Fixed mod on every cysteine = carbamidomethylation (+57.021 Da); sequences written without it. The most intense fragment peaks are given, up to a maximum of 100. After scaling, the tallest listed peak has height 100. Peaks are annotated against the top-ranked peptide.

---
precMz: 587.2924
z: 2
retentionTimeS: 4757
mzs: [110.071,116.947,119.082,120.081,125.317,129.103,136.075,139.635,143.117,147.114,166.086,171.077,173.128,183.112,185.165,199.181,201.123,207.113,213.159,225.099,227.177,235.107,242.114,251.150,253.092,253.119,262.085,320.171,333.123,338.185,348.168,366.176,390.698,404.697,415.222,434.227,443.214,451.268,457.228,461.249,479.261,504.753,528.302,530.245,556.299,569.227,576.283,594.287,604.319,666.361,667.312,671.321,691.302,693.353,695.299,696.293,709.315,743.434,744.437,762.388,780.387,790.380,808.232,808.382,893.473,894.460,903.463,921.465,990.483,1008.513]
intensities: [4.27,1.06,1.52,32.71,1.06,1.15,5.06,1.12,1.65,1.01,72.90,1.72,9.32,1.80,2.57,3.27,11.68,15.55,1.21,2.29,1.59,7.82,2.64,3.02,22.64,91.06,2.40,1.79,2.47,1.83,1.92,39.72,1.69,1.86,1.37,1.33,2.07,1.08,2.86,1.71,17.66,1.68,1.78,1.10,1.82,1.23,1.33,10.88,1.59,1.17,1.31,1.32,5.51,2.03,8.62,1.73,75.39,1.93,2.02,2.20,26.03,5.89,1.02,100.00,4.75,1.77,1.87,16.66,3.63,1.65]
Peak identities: 808.382: b7, 253.119: y2, 709.315: b6, 166.086: y1, 366.176: b3, 120.081: imm. F, 780.387: a7, 253.092: b2, 479.261: b4, 921.465: b8, 201.123: internal IS, 594.287: b5, 173.128: internal IS-CO, 235.107: y2-H2O, 790.380: b7-H2O, 691.302: b6-H2O, 893.473: a8, 110.071: imm. H, 990.483: b9-H2O, 199.181: internal II-CO, 251.150: internal HI, 457.228: internal IIDD, 185.165: internal VI-CO, 225.099: a2, 443.214: internal IDDV, 348.168: b3-H2O, 903.463: b8-H2O, 404.697: b7++, 338.185: a3, 183.112: internal IS-H2O, 461.249: b4-H2O, 504.753: b9++, 227.177: internal II, 576.283: b5-H2O, 213.159: internal VI, 451.268: a4
Hits:
1) DHIIDDVISF	99%
PTMs: none | Precursor mass error: -0.9 ppm | Backbone bonds with an ion: 8 of 9 | From protein: Complement component C9 (C9, Q62930) | Residues: 427-436 | Taxon: Rattus norvegicus | Observed mass: 1172.570 Da | Order not shown by the fragments: D1-H2

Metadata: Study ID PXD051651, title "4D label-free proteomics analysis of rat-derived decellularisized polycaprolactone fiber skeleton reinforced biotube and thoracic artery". Biological source: Rattus norvegicus. Digestion enzyme: trypsin. Spectra from Orbitrap Fusion, fragmentation method HCD.